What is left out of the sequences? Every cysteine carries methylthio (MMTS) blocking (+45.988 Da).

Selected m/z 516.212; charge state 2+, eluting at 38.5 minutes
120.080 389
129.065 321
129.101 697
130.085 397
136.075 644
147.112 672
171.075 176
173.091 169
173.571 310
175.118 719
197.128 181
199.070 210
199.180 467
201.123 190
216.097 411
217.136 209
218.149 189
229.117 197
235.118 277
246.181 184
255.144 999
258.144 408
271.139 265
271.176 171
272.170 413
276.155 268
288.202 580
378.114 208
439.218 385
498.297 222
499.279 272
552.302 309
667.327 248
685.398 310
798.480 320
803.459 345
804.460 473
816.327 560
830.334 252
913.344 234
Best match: TNCDLYEK
ID confidence: 99%
Modified residues: only the fixed ones
Calculated mass: 1030.4100 Da
Intensity explained: 40%
Cleavages seen: 6 of 7
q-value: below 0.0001
Protein match: Albumin (Alb, P07724)
Protein positions: 414-421
Protein's organism: Mus musculus
Assignments:
ion	m/z
y1-H2O	129.101
y1-NH3	130.085
immonium Y	136.075
y1	147.112
b2-NH3	199.070
b2	216.097
y2-H2O	258.144
y2	276.155
int CDL	378.114
y3	439.218
y4	552.302
y5	667.327
y6	816.327
y7-NH3	913.344

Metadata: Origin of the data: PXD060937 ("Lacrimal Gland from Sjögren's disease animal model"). Species sampled: Mus musculus. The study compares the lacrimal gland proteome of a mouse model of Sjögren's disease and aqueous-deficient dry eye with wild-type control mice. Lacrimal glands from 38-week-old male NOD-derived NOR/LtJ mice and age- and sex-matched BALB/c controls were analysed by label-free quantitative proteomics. Cleavage enzyme: trypsin. How were the spectra acquired? On Orbitrap Fusion ETD, using HCD.